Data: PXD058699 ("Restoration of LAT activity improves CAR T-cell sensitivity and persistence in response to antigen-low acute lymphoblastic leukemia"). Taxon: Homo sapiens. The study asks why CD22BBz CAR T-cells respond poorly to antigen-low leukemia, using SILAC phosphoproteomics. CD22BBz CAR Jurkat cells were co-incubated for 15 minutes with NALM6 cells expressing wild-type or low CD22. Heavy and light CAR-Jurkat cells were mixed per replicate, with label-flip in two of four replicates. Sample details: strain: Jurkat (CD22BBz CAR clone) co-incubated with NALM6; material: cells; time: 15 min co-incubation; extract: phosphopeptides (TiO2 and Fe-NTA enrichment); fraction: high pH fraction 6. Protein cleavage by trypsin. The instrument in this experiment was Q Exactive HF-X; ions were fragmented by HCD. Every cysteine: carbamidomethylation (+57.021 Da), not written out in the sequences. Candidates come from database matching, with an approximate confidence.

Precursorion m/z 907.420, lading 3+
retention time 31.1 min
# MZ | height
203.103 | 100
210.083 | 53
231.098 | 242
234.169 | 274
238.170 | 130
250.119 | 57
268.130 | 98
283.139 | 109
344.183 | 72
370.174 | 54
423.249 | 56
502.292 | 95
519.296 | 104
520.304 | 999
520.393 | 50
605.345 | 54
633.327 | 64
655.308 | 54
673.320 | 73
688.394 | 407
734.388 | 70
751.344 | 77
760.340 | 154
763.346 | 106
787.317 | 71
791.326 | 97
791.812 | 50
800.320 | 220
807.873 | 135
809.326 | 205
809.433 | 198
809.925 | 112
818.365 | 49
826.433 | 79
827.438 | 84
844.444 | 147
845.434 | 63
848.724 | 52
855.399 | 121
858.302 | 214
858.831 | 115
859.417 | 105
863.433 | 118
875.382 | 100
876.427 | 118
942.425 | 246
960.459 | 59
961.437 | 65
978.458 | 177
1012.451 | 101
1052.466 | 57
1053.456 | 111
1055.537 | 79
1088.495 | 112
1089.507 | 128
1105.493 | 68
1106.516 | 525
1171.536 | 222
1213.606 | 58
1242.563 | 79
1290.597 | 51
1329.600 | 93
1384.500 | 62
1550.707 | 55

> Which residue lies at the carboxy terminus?
Lysine (K)

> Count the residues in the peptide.
Residue count: 25.

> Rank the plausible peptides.
TEIK[+4.0251]EEEDQPSTSATQSS[+79.9663]PAPGQSK[+4.0251], probability 95%

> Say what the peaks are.
203.103 [a2], 231.098 [b2], 238.170 [y2], 283.139 [int(PGQ)], 344.183 [b3], 370.174 [int(PGQS)], 423.249 [y4], 502.292 [y5-H2O], 520.304 [y5], 605.345 [b5], 688.394 [y7], 734.388 [b6], 807.873 [y16²⁺], 844.444 [y9-H3PO4], 855.399 [y8], 863.433 [b7], 942.425 [y9], 961.437 [b8-NH3], 978.458 [b8], 1052.466 [y10-H2O], 1053.456 [y10-NH3], 1106.516 [b9], 1171.536 [y11], 1242.563 [y12], 1290.597 [b11], 1329.600 [y13]

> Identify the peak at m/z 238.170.
The m/z 238.170 peak is y2, meaning the last 2 residues (SK), charge 1+.

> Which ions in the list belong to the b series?
b2, b3, b5, b6, b7, b8, b9 and b11.

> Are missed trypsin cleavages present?
No, none.